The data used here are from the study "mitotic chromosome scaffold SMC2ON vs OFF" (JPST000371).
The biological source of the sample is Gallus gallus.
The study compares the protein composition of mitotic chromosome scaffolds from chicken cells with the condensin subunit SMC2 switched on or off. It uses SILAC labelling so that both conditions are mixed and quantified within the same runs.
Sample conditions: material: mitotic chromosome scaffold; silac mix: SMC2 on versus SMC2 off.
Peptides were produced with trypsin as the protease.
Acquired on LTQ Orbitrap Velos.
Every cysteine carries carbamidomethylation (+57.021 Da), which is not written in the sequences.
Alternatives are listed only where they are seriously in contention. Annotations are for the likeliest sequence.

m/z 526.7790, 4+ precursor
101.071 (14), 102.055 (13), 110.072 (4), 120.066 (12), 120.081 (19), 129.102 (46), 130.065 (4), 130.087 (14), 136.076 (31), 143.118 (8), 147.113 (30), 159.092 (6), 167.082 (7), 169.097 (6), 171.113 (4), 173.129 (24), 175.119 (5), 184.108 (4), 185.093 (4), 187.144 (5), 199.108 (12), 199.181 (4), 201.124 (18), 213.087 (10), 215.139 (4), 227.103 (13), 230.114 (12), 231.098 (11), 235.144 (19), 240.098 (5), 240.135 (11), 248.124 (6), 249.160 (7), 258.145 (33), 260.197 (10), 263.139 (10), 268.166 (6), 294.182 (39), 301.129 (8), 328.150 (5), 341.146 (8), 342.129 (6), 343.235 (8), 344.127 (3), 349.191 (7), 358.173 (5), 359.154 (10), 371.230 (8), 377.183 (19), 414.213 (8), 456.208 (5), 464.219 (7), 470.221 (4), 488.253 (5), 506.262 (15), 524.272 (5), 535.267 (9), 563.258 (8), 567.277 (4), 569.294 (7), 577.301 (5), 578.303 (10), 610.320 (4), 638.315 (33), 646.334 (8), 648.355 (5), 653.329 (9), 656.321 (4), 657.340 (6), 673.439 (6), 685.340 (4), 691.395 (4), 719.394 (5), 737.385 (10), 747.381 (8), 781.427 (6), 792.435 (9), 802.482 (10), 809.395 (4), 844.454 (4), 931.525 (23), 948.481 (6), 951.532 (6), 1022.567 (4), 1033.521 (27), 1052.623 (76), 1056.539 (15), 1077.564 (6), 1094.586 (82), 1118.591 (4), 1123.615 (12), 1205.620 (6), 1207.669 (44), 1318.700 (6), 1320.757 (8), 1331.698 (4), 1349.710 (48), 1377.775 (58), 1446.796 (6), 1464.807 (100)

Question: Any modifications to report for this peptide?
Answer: No reportable modification.

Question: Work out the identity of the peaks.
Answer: 102.06 -> a1, 120.08 -> F immonium, 129.10 -> y1-18, 130.09 -> y1-17, 147.11 -> y1, 213.09 -> b2-18, 230.11 -> internal TAG, 231.10 -> b2, 268.17 -> internal PAV, 294.18 -> y2, 328.15 -> internal PET, 342.13 -> b3-18, 359.15 -> internal ETAG, 456.21 -> internal PETAG, 470.22 -> b4-18, 488.25 -> y4-18, 506.26 -> y4, 567.28 -> b5-18, 569.29 -> internal PETAGI, 638.32 -> b6-18, 653.33 -> y5, 656.32 -> b6, 737.39 -> b7-18, 781.43 -> y6, 951.53 -> y8, 1022.57 -> y9, 1123.62 -> y10, 1331.70 -> y12-18, 1349.71 -> y12

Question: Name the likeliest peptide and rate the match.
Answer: ETEKPAVPETAGIKFPDFK [0.99]

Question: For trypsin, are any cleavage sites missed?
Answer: 1 missed: after K14.